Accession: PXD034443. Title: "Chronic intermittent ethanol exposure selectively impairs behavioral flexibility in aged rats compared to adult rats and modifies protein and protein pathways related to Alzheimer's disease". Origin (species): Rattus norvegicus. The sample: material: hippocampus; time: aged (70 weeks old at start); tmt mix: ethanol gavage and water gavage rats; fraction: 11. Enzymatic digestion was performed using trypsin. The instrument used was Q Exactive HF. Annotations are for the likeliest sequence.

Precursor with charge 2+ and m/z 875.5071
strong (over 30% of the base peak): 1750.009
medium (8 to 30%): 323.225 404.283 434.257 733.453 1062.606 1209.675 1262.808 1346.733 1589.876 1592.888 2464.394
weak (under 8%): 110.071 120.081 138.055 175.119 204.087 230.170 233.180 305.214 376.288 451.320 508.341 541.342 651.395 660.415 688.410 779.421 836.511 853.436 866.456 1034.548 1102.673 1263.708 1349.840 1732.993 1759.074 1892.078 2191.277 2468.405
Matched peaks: 175.12 is y1 | 836.51 is y8 | 1062.61 is y10 | 1209.68 is y11 | 1346.73 is y12 | 404.28 is b1 | 541.34 is b2 | 688.41 is b3 | 376.29 is a1 | 660.42 is a3 | 1750.01 is p | 110.07 is Imm-H | 120.08 is Imm-F | 305.21 is cleaved tag
Peptide call: (+304.21)-VHFPEALGHVALR
Assignment confidence: strong, 90%
PTMs: a TMTpro tag on the N-terminus
Elemental formula: C75[13C]7H129N21[15N]2O19
Calculated monoisotopic mass: 1749.0011 Da
Intensity explained: 54%